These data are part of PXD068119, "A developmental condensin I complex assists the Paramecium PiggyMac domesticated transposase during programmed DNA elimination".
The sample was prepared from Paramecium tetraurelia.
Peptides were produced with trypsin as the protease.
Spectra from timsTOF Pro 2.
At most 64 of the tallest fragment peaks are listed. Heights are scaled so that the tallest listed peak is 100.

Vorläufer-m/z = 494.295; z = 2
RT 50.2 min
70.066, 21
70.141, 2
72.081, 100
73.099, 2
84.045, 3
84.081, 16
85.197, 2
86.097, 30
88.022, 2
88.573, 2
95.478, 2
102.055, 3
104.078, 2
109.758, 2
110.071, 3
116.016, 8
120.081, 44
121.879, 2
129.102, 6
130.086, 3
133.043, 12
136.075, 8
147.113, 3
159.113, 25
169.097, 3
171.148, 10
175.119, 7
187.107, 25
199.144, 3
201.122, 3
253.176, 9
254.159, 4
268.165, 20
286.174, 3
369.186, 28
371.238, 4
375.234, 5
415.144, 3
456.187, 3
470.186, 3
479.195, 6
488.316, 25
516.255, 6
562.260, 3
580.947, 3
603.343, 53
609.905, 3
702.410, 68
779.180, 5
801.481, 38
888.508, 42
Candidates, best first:
1. VSVNLTVQK (prob. 95%)
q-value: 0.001
Taxon: Paramecium tetraurelia
Observed mass: 986.575 Da
Order not shown by the fragments: N4-Q8
Peak annotations:
70.066, 21 n/a
70.141, 2 n/a
72.081, 100 Imm-V
73.099, 2 n/a
84.045, 3 Imm-Q-NH3
84.081, 16 Imm-K-NH3
85.197, 2 n/a
86.097, 30 Imm-L/I
88.022, 2 n/a
88.573, 2 n/a
95.478, 2 n/a
102.055, 3 n/a
104.078, 2 n/a
109.758, 2 n/a
110.071, 3 n/a
116.016, 8 n/a
120.081, 44 n/a
121.879, 2 n/a
129.102, 6 y1-H2O+
130.086, 3 y1-NH3+
133.043, 12 n/a
136.075, 8 n/a
147.113, 3 y1+
159.113, 25 a2+
169.097, 3 b2-H2O+
171.148, 10 n/a
175.119, 7 n/a
187.107, 25 b2+
199.144, 3 n/a
201.122, 3 internal TV
253.176, 9 n/a
254.159, 4 n/a
268.165, 20 b3-H2O+
286.174, 3 b3+
369.186, 28 n/a
371.238, 4 n/a
375.234, 5 n/a
415.144, 3 n/a
456.187, 3 n/a
470.186, 3 n/a
479.195, 6 n/a
488.316, 25 n/a
516.255, 6 n/a
562.260, 3 n/a
580.947, 3 n/a
603.343, 53 n/a
609.905, 3 n/a
702.410, 68 y6+
779.180, 5 n/a
801.481, 38 y7+
888.508, 42 y8+